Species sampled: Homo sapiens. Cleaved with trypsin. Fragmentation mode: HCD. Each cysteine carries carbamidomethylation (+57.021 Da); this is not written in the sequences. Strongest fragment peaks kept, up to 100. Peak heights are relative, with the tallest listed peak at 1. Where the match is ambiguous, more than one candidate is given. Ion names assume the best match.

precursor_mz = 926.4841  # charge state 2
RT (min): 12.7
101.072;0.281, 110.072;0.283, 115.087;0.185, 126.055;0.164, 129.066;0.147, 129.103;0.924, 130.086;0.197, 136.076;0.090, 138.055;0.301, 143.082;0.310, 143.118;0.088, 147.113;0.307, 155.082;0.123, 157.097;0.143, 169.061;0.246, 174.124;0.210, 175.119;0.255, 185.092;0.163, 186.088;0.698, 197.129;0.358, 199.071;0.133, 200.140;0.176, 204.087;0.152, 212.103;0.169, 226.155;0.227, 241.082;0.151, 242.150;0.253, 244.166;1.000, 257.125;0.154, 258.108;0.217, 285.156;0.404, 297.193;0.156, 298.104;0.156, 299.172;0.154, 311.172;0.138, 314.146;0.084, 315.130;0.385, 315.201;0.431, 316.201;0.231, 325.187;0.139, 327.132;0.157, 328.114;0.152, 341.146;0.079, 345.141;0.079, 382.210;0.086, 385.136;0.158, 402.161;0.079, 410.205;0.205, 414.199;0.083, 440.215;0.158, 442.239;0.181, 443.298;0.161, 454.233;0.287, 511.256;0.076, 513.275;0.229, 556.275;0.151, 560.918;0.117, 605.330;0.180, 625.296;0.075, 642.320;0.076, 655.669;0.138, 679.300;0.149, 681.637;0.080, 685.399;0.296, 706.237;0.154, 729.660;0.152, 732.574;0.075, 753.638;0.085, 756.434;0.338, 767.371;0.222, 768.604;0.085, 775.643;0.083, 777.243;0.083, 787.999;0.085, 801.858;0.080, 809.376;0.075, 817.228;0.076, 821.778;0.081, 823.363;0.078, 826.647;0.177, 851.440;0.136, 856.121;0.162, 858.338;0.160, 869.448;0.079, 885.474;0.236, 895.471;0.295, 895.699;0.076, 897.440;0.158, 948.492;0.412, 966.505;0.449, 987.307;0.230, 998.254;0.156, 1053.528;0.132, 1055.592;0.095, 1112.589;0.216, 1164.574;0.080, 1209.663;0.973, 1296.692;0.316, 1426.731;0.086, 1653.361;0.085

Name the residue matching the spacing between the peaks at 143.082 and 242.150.
The residue matching the gap of 99.068 is valine (V), residue mass 99.068.

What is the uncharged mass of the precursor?
Neutral mass: 1850.954 Da; formula: (m/z − 1.00728) × 2.

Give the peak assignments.
147.113 is y1 +K; 244.166 is y2 +P; 315.201 is y3 +A; 443.298 is y4 +K; 685.399 is y7 +GNA; 756.434 is y8 +A; 885.474 is y9 +E; 1055.592 is y11 +GL; 1112.589 is y12 +G; 1209.663 is y13 +P; 605.330 is y13++; 1296.692 is y14 +S; 143.082 is b2 +AA; 242.150 is b3 +V; 299.172 is b4 +G; 556.275 is b6 +QE; 129.103 is y1-H2O; 130.086 is y1-NH3; 226.155 is y2-H2O; 297.193 is y3-H2O; 410.205 is b5-NH3; 625.296 is b7-H2O; 115.087 is a2; 212.103 is internal-PGG; 258.108 is internal-EAG; 285.156 is internal-VGQ; 314.146 is internal-AGNA; 315.130 is internal-GQE; 325.187 is internal-PGGL; 327.132 is internal-QES-H2O; 345.141 is internal-QES; 402.161 is internal-GQES; 414.199 is internal-VGQE; 454.233 is internal-PGGLE; 101.072 is imm(Q)

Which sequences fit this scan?
AAVGQESPGGLEAGNAKAPK
Estimated probability: 0.99